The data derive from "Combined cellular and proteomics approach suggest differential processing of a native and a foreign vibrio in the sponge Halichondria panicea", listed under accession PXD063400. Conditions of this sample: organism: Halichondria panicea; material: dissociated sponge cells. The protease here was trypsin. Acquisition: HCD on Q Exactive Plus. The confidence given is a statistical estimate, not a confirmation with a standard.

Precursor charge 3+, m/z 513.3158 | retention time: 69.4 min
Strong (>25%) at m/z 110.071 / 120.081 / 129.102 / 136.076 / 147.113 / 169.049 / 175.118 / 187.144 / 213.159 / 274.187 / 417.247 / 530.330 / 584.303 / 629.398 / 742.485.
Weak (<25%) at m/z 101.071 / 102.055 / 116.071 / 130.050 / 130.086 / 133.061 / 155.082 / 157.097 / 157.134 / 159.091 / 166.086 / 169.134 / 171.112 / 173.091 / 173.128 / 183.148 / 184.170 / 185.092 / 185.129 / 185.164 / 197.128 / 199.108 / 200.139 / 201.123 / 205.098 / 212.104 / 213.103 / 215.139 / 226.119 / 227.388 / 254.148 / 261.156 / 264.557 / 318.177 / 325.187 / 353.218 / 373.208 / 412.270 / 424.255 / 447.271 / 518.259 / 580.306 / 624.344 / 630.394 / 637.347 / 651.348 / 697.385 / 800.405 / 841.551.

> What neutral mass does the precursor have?
Evaluating 3 × (m/z − 1.00728) gives 1536.926 Da.

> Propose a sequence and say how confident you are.
TLASPNIVIVLVGNK
Est. probability: 99%

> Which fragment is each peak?
187.14: a2; 129.10: y1-H2O; 629.40: y6; 742.49: y7; 417.25: y4; 147.11: y1; 584.30: b6; 530.33: y5; 215.14: b2; 318.18: y3; 325.19: int. PNI; 197.13: b2-H2O; 841.55: y8; 130.09: y1-NH3; 697.39: b7; 424.26: int. PNIV; 261.16: y2; 373.21: b4

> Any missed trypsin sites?
None.

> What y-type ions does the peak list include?
y1, y2, y3, y4, y5, y6, y7 and y8.

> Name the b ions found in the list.
b2, b4, b6 and b7.

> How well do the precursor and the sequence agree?
Taking 513.3153 as the calculated m/z, the error equals +1.1 ppm.